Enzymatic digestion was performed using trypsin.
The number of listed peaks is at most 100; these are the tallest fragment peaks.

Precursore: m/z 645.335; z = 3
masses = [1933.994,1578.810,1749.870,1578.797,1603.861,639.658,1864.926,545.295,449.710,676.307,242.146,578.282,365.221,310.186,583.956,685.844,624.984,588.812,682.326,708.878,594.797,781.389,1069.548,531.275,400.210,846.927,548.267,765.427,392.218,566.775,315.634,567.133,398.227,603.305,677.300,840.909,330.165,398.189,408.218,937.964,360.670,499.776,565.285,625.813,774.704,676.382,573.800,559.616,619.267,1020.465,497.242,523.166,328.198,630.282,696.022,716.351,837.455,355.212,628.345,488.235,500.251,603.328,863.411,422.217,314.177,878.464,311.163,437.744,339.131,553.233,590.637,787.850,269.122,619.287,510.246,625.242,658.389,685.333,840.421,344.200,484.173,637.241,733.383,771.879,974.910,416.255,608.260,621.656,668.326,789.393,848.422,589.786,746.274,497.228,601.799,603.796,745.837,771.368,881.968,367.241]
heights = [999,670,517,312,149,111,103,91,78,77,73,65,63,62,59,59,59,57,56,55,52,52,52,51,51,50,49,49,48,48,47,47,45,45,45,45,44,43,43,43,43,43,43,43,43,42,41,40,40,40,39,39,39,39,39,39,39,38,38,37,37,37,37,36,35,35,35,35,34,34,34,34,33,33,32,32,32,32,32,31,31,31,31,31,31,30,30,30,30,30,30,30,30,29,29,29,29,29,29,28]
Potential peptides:
  AIGNPLYHWSHLELQR 0.99
Formula: C89H132N26O23; Calculated monoisotopic mass: 1932.9959 Da; Backbone bonds with an ion: 9 of 15
Marked peaks: 242.146 -> b3, 269.122 -> GNP internal, 398.227 -> y6(2+), 416.255 -> y3, 545.295 -> y4, 583.956 -> y14(3+), 594.797 -> y9-NH3(2+), 603.305 -> y9(2+), 621.656 -> y15(3+), 639.658 -> p-NH3(3+), 658.389 -> y5, 781.389 -> y12-NH3(2+), 846.927 -> y13(2+), 848.422 -> b8-H2O, 1578.810 -> y12, 1749.870 -> y14, 1933.994 -> p